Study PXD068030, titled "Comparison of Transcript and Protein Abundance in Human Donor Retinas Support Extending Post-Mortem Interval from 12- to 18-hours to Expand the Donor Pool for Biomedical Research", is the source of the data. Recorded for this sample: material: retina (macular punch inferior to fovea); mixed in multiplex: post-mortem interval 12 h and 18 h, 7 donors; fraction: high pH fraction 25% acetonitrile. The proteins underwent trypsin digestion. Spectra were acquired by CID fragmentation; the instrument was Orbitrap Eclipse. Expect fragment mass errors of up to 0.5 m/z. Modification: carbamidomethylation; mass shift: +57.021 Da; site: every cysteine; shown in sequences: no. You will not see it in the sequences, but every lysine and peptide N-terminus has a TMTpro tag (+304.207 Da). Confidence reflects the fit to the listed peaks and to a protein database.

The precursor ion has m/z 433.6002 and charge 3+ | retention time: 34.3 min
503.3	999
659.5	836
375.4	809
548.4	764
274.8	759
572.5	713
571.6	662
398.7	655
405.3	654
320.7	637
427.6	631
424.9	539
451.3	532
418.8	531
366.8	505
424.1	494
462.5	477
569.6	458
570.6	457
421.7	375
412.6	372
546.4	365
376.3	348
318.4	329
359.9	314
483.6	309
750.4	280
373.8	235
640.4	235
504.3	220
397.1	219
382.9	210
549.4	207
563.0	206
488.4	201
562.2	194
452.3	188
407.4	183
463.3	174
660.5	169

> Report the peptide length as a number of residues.
Length: 9 residues.

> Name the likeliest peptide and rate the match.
{"LAGLHQVTR": "very strong"}

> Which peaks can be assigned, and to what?
- y5++, 320.7
- y3+, 375.4
- b5++, 398.7
- b6++, 463.3
- y4+, 503.3
- y4+ isotope, 504.3
- b3+, 546.4
- b8++, 563.0
- y5+, 640.4
- b4+, 659.5
- b4+ isotope, 660.5

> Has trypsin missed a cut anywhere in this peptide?
No missed cleavages.

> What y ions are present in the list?
y3, y4 and y5.

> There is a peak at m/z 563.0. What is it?
The peak at m/z 563.0 is the ion b8++, which here means the first 8 residues (LAGLHQVT), charge 2+.

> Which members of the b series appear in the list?
b3, b4, b5, b6 and b8.